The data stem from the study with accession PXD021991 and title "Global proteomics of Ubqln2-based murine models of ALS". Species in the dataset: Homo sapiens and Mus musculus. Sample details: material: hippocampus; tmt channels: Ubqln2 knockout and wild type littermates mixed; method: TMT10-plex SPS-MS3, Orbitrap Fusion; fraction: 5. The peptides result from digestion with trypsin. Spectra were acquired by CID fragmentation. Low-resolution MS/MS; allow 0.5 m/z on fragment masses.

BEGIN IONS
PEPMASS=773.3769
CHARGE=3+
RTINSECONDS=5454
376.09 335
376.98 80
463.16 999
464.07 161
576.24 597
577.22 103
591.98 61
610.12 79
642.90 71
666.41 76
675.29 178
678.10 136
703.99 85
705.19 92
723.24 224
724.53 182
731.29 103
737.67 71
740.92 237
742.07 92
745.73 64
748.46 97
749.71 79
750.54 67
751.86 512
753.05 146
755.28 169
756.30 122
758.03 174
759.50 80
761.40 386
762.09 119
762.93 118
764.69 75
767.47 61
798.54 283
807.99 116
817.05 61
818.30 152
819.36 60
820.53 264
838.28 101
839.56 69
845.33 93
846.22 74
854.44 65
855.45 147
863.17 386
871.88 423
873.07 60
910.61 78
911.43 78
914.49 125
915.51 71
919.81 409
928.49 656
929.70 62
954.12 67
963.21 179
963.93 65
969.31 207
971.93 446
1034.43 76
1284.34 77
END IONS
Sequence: SHNASIIDMGEESENQLSK[+229.1629] (prob. 0.99)
Monoisotopic mass: 2317.1059 Da; Error: +1.3 ppm; Share of listed intensity explained: 56%; Measured neutral mass: 2317.109 Da
Fragment matches:
mz,ion
376.09,y1
376.98,y1 isotope
463.16,y2
464.07,y2 isotope
576.24,y3
577.22,y3 isotope
610.12,b6
642.90,b12 2+
666.41,y10-H2O 2+
675.29,y10 2+
705.19,b7-H2O
723.24,b7
740.92,y11 2+
798.54,y12 2+
807.99,b15 2+
818.30,y5
819.36,y5 isotope
838.28,b8
871.88,b16 2+
919.81,b17-H2O 2+ or b17-NH3 2+
928.49,b17 2+
969.31,b9
971.93,b18 2+
1034.43,y7
1284.34,b12